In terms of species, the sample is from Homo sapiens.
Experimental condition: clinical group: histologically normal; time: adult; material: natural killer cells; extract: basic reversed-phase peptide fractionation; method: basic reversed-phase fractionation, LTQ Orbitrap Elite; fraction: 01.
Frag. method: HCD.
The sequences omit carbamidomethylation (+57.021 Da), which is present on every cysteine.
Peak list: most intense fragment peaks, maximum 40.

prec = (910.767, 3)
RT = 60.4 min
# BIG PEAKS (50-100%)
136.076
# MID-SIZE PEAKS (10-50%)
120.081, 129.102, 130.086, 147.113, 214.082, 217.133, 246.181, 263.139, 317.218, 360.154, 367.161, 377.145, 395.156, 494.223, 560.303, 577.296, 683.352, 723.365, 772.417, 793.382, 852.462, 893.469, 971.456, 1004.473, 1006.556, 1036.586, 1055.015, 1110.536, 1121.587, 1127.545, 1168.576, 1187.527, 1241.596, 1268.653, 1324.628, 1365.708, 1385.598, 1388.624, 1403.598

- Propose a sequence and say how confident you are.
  {"(carb)-TSYVQFKEDSHPFDLGLYNEAVK": "very likely, 90%"}

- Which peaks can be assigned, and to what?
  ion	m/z
y1	147.113
y2	246.181
y3	317.218
y5	560.303
y6	723.365
y8	893.469
y9	1006.556
y10	1121.587
y11	1268.653
y12	1365.708
y12^2+	683.352
y18^2+	1055.015
y20^2+	1168.576
b3	395.156
b4	494.223
b17^2+	1004.473
y1-18	129.102
y1-17	130.086
y19-17^2+	1110.536
y21-17^2+	1241.596
b2-18	214.082
b3-18	377.145
a3	367.161
YV internal	263.139
PFD internal	360.154
F immonium	120.081
Y immonium	136.076

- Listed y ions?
  y1, y2, y3, y5, y6, y8, y9, y10, y11, y12, y18 and y20.

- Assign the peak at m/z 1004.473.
  Ion: b17^2+. m/z: 1004.473. Corresponds to the first 17 residues (TSYVQFKEDSHPFDLGL), charge 2+.